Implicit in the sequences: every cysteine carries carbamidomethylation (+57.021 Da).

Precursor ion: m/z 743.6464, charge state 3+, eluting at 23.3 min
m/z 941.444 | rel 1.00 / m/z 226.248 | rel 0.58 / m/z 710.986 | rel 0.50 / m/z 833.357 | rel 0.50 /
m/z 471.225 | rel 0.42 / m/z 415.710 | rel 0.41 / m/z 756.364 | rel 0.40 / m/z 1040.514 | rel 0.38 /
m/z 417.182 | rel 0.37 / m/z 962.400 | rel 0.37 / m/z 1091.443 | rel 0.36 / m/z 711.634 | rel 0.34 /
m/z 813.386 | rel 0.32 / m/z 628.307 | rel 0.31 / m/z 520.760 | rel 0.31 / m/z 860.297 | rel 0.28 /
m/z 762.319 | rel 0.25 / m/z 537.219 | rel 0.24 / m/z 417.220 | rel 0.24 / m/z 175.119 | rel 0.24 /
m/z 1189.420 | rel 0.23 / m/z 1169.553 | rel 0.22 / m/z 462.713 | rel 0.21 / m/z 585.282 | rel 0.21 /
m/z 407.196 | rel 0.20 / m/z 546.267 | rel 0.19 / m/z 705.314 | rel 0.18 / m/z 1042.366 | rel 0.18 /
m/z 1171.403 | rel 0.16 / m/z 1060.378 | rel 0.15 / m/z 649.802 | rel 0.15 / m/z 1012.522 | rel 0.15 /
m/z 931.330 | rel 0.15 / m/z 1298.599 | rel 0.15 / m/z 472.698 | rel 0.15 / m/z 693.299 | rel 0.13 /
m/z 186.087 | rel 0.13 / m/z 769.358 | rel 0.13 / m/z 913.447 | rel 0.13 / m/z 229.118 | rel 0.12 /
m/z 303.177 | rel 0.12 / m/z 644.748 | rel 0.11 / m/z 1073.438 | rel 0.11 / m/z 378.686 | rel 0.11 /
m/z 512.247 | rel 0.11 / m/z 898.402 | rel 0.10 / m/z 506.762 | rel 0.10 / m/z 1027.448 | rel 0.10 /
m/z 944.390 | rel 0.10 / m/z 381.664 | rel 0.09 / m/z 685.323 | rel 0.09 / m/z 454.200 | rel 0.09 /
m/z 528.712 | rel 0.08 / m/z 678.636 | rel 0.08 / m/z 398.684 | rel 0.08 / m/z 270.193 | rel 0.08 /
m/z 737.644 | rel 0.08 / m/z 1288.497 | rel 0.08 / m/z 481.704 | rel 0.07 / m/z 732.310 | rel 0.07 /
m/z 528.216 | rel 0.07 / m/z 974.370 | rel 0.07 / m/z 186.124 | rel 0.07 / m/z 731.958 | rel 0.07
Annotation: 175.119 = y1 +R, 303.177 = y2 +Q, 417.220 = y3 +N, 546.267 = y4 +E, 693.299 = y5 +M(+15.99), 860.297 = y6 +S(+79.97), 931.330 = y7 +A, 1060.378 = y8 +E, 1189.420 = y9 +E, 1288.497 = y10 +V, 644.748 = y10++, 270.193 = b2 +LR, 628.307 = b5 +DQD, 756.364 = b6 +Q, 378.686 = b6++, 813.386 = b7 +G, 407.196 = b7++, 941.444 = b8 +Q, 471.225 = b8++, 1040.514 = b9 +V, 520.760 = b9++, 1169.553 = b10 +E, 585.282 = b10++, 1298.599 = b11 +E, 649.802 = b11++, 685.323 = b12++ +A, 762.319 = y6-H3PO4, 381.664 = y6-H3PO4++, 833.357 = y7-H3PO4, 417.182 = y7-H3PO4++, 962.400 = y8-H3PO4, 1042.366 = y8-H2O, 481.704 = y8-H3PO4++, 1091.443 = y9-H3PO4, 1171.403 = y9-H2O, 398.684 = b7-NH3++, 462.713 = b8-NH3++, 512.247 = b9-NH3++, 913.447 = a8, 1012.522 = a9, 710.986 = parent-H3PO4+++, 737.644 = parent-H2O+++, 186.087 = int. QG, 229.118 = int. VE
Suggested sequence: LRDQDQGQVEEAS(+79.97)M(+15.99)ENQR
Match confidence: confident
Mods: phosphorylation on S13 and oxidation on M14
Mass error: +0.4 ppm
Observed mass: 2227.917 Da
Residues the ladder does not order: L1-R2, D3-D5

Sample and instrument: Organism: Arabidopsis thaliana. Sample conditions: strain: Col-0; genotype: wild type; material: shoot; treatment: abscisic acid (ABA); dose: 50 µM; time: 90 min; extract: phosphopeptide enrichment (HAMMOC). Proteins were subjected to digestion with trypsin. Spectra were recorded on Q Exactive using HCD fragmentation.